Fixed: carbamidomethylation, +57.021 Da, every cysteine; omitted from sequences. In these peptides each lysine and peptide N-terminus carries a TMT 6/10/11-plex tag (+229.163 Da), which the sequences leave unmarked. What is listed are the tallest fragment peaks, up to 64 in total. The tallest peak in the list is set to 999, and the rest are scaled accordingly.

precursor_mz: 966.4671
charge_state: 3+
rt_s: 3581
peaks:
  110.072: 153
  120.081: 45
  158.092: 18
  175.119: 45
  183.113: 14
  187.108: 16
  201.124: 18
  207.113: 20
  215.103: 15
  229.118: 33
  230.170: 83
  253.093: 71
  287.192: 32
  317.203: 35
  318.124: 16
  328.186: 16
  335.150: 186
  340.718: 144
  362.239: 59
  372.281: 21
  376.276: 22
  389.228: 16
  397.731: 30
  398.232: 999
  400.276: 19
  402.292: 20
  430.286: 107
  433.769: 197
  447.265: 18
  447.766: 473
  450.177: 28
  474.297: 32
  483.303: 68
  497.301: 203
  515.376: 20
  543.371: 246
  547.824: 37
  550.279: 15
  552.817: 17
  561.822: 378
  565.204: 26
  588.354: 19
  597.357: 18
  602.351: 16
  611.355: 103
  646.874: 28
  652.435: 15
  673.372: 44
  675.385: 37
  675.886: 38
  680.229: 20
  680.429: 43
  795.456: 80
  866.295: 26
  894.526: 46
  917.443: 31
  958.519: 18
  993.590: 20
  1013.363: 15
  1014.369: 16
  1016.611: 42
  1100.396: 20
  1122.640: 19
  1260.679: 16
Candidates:
#1 SILHDVVEVAGLTSFSFGEDDDCR [0.99]
Monoisotopic mass: 2896.3752 Da; Error: +1.5 ppm; Share of listed intensity explained: 84%; Backbone bonds with an ion: 19 of 23; Protein's organism: Mus musculus; Order not shown by the fragments: L12-F15, G18-E19
Fragment matches: 110.072 -> immonium H | 120.081 -> immonium F | 158.092 -> y1-NH3 | 175.119 -> y1 | 187.108 -> int DV-CO | 201.124 -> int VE-CO | 215.103 -> int DV | 229.118 -> int VE | 230.170 -> whole tag | 253.093 -> int HD | 317.203 -> b1 | 318.124 -> y2-NH3 | 328.186 -> int VVE | 335.150 -> y2 | 340.718 -> b4(2+) | 389.228 -> b5-H2O(2+) | 398.232 -> b5(2+) | 402.292 -> a2 | 430.286 -> b2 | 447.766 -> b6(2+) | 450.177 -> y3 | 497.301 -> b7(2+) | 515.376 -> a3 | 543.371 -> b3 | 552.817 -> b8-H2O(2+) | 561.822 -> b8(2+) | 565.204 -> y4 | 602.351 -> b9-H2O(2+) | 611.355 -> b9(2+) | 646.874 -> b10(2+) | 652.435 -> a4 | 675.385 -> b11(2+) | 675.886 -> b11(2+) M+1 | 680.229 -> y5 | 680.429 -> b4 | 795.456 -> b5 | 866.295 -> y7 | 894.526 -> b6 | 993.590 -> b7 | 1013.363 -> y8 | 1014.369 -> y8 M+1 | 1100.396 -> y9 | 1122.640 -> b8

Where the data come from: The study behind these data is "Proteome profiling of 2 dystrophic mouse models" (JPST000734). The material is from Mus musculus. Sample conditions: strain: C57BL/6 background; material: tibialis anterior muscle; health: mixed: healthy and Duchenne muscular dystrophy models; multiplexed genotypes: wild type, mdx, mdx52 (3 mice each); fraction: IEF fraction 15. Protein cleavage by trypsin. Fragmentation: HCD; instrument: Q Exactive.